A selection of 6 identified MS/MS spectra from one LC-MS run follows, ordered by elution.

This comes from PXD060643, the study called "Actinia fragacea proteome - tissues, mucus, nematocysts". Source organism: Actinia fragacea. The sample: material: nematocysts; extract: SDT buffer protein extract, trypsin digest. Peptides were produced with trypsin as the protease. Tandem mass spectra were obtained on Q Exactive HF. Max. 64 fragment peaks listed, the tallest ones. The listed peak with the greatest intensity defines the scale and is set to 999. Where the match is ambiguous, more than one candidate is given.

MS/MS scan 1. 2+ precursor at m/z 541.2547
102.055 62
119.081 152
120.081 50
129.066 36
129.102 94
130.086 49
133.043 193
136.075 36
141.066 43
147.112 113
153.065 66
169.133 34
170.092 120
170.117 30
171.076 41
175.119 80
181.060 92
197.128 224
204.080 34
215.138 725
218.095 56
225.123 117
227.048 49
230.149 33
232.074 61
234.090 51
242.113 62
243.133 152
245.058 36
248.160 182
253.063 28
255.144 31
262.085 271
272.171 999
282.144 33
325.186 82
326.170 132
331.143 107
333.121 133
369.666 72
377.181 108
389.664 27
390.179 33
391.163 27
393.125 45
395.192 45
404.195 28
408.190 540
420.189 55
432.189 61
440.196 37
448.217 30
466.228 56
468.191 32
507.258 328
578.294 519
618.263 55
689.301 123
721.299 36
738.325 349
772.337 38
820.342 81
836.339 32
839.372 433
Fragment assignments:
- y1 +K, 147.112
- y2 +T, 248.160
- y3 +C[Carbamidomethyl], 408.190
- y4 +V, 507.258
- y5 +A, 578.294
- y6 +C[Carbamidomethyl], 738.325
- y6++, 369.666
- y7 +T, 839.372
- y7++, 420.189
- b2 +EL, 243.133
- y1-H2O, 129.102
- y1-NH3, 130.086
- y2-H2O, 230.149
- y3-H2O, 390.179
- y3-NH3, 391.163
- y6-NH3, 721.299
- b2-H2O, 225.123
- b3-H2O, 326.170
- a1, 102.055
- a2, 215.138
- int C[Carbamidomethyl]A-CO, 204.080
- int C[Carbamidomethyl]A, 232.074
- int C[Carbamidomethyl]AV, 331.143
- int TC[Carbamidomethyl]A, 333.121
- int TC[Carbamidomethyl]AV, 432.189
- Imm-C(cam), 133.043
Peptide: ELTC[Carbamidomethyl]AVC[Carbamidomethyl]TK
Conf.: almost certain
Probable second peptide in the scan: NM[Oxidation]MAAC[Carbamidomethyl]DPR, charge 2, m/z 541.22; its peaks: y1 175.119, b2 262.085, y2 272.171, b3 393.125, y5 618.263, y6 689.301, y7 820.342

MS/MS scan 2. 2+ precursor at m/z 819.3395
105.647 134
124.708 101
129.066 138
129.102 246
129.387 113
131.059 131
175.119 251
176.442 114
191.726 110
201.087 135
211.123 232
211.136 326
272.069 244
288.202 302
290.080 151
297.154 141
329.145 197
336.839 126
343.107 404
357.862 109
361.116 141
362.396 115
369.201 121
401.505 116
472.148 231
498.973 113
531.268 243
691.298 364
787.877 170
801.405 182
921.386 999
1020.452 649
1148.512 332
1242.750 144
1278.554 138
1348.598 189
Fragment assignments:
- y1 +R, 175.119
- y4 +PVC[Carbamidomethyl], 531.268
- y5 +C[Carbamidomethyl], 691.298
- y7 +TE, 921.386
- y8 +V, 1020.452
- y9 +Q, 1148.512
- y11 +AE, 1348.598
- b2 +EC[Carbamidomethyl], 290.080
- b3 +A, 361.116
- b2-H2O, 272.069
- b3-H2O, 343.107
- b4-H2O, 472.148
- int AE, 201.087
- int AEQ, 329.145
Peptide: EC[Carbamidomethyl]AEQVTEC[Carbamidomethyl]PVC[Carbamidomethyl]R
Conf.: almost certain

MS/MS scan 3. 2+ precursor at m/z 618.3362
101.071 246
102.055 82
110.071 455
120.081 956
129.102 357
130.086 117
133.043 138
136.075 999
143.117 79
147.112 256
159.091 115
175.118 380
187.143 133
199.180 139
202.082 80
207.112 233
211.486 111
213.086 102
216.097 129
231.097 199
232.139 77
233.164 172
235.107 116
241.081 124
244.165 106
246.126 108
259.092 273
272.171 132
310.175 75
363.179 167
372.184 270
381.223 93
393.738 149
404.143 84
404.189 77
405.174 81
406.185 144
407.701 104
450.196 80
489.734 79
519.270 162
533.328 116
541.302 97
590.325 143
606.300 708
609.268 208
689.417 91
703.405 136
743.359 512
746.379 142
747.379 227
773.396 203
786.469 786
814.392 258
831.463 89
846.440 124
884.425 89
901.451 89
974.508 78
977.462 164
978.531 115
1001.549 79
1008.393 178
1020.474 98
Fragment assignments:
- y1 +K, 147.112
- y5, 533.328
- y7 +GV, 689.417
- y8 +P, 786.469
- y8++, 393.738
- b2 +FS, 235.107
- b4 +NT, 450.196
- y1-H2O, 129.102
- y1-NH3, 130.086
- a2, 207.112
- Imm-F, 120.081
Peptide: FSNTPGVSLSVK
Conf.: highly likely

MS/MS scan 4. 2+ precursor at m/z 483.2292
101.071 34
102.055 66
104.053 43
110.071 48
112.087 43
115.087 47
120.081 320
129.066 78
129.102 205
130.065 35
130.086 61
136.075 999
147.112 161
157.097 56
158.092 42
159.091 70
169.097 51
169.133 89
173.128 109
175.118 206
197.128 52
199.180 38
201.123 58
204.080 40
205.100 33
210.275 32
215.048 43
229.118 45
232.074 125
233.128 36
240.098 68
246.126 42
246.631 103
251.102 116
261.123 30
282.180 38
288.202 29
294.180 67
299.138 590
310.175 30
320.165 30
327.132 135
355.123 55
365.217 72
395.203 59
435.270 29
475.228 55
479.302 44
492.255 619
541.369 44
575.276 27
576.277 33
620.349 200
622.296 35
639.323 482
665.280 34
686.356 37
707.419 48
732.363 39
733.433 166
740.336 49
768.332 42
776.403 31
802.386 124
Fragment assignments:
- y1 +R, 175.118
- y3 +YG, 395.203
- y4 +P, 492.255
- y4++, 246.631
- y5 +F, 639.323
- y5++, 320.165
- y6 +Y, 802.386
- b2 +YY, 327.132
- y1-NH3, 158.092
- y4-NH3, 475.228
- y5-NH3, 622.296
- a2, 299.138
- int PY-CO, 233.128
- int PY, 261.123
- Imm-R-NH3, 112.087
- Imm-F, 120.081
- Imm-Y, 136.075
Peptide: YYFPYGR
Conf.: almost certain

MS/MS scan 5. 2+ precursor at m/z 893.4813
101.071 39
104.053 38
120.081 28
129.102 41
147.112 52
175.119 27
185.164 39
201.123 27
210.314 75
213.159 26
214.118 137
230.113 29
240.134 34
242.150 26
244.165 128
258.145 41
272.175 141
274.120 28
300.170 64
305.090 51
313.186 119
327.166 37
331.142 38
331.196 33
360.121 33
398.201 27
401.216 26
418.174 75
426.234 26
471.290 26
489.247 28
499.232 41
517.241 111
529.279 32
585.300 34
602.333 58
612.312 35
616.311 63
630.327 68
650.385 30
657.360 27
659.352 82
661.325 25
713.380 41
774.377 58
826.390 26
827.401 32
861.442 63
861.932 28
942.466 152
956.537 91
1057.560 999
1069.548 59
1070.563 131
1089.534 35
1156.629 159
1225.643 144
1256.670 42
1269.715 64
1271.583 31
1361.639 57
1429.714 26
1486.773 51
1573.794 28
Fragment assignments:
- y1 +R, 175.119
- y5, 661.325
- y7 +SL, 861.442
- y9 +PV, 1057.560
- y9++, 529.279
- y10 +V, 1156.629
- y11 +L, 1269.715
- y13 +GC[Carbamidomethyl], 1486.773
- y14 +S, 1573.794
- b2 +VL, 213.159
- b5 +SGC[Carbamidomethyl], 517.241
- b6 +L, 630.327
- b5-H2O, 499.232
- b6-H2O, 612.312
- a2, 185.164
- a5, 489.247
- a6, 602.333
- int LSG-H2O, 240.134
- int LSG, 258.145
- int SGC[Carbamidomethyl], 305.090
- int GC[Carbamidomethyl]L, 331.142
- int LSGC[Carbamidomethyl], 418.174
- Imm-Q, 101.071
Peptide: VLSGC[Carbamidomethyl]LVPVSLQTQER
Conf.: almost certain

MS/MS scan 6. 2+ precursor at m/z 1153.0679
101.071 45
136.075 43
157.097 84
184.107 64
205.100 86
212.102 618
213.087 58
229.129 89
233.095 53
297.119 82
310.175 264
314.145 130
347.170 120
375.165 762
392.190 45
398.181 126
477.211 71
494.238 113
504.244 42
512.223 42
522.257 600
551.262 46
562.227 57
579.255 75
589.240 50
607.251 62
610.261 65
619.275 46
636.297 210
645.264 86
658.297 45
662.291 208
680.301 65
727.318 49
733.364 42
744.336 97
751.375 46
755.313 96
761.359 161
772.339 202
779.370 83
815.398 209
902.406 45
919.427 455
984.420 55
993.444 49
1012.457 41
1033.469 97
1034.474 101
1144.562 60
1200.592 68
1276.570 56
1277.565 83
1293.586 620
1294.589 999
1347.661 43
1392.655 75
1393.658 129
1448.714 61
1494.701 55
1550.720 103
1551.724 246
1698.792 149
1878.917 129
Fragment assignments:
- y7, 815.398
- y12, 1200.592
- y13 +F, 1347.661
- y14 +T, 1448.714
- y17 +PFW, 1878.917
- b3 +QGQ, 314.145
- b3-NH3, 297.119
- a1, 101.071
- parent-NH3++, 1144.562
Peptide: QGQIPFWTFGGSAIPSNDQVR
Conf.: highly likely